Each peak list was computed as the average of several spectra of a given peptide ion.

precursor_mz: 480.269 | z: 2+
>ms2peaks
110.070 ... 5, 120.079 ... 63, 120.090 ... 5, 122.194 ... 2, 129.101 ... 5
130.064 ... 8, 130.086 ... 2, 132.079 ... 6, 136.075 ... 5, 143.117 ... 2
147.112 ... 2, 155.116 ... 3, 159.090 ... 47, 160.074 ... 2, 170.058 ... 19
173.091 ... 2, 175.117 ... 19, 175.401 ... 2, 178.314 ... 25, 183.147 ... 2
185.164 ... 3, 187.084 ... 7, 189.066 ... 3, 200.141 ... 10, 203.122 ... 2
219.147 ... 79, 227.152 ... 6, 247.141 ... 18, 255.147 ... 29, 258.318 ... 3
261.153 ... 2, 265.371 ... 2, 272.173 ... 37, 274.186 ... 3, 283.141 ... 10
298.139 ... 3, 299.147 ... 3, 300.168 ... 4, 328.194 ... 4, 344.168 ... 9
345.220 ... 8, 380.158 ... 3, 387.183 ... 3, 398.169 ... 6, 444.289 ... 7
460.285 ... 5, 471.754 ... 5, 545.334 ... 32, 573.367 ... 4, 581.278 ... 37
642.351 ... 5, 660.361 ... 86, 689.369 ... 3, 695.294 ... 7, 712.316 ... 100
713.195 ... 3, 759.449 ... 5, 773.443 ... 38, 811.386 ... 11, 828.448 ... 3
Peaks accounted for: 159.09 imm(W), 175.12 y1, 272.17 a2, 274.19 y2, 300.17 b2, 328.19 y3-NH3, 345.22 y3, 387.18 DTVA internal, 444.29 y4, 471.75 precursor-NH3²⁺, 545.33 y5, 642.35 y6-H2O, 660.36 y6, 773.44 y7
Likeliest peptide: WLDTVAVR (99%)
Theoretical neutral mass: 958.5236 Da | Intensity explained: 36% | Backbone bonds with an ion: 7 of 7 | Protein: Adenylosuccinate synthetase (purA, P0A7D4) | Protein positions: 310-317

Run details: Sample organism: Escherichia coli. The experiment used HCD for fragmentation.